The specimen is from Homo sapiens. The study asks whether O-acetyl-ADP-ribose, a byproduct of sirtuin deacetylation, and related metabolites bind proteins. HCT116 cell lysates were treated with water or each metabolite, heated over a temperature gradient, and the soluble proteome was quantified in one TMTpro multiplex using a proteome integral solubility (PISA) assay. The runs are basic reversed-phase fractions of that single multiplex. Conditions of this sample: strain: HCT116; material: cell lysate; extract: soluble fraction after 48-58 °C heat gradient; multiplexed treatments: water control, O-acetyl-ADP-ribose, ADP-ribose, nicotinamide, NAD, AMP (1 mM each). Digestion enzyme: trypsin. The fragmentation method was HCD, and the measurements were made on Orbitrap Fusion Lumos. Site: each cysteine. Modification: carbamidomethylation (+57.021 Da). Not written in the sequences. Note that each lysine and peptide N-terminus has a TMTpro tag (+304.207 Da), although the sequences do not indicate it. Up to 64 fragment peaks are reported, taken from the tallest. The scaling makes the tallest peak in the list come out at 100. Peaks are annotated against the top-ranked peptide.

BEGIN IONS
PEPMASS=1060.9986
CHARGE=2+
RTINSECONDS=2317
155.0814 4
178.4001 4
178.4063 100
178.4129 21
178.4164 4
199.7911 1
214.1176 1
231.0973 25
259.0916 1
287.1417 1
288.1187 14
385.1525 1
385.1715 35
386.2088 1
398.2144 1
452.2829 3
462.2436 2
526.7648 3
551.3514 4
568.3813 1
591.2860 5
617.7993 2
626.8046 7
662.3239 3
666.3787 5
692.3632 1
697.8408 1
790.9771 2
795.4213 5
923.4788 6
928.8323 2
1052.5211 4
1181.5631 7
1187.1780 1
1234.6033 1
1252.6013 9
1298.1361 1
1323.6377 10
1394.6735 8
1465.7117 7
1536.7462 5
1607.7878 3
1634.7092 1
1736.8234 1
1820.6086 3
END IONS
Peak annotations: 155.0814 [int. PG]; 214.1176 [int. AAA]; 231.0973 [y2]; 259.0916 [int. EE]; 288.1187 [y3]; 385.1715 [y4]; 452.2829 [b1]; 551.3514 [b2]; 666.3787 [b3]; 795.4213 [b4]; 923.4788 [b5]; 1052.5211 [b6]; 1181.5631 [b7]; 1252.6013 [b8]; 1323.6377 [b9]; 1394.6735 [b10]; 1465.7117 [b11]; 1536.7462 [b12]; 1607.7878 [b13]; 1736.8234 [b14]
Match: FVDEQEEAAAAAAEPGPD
Reliability: very high
Competing matches: n/a
Mods: only the fixed ones; Formula: C85[13C]7H138N20[15N]2O35; Precursor error: -2.1 ppm; Bond coverage: 16 of 17; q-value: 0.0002; Protein: Actin-related protein 2/3 complex subunit 5-like protein (ARPC5L, Q9BPX5); Location: 23-40; Taxon: Homo sapiens; Precursor neutral mass: 2119.983 Da; Stretches of unproven order: P17-D18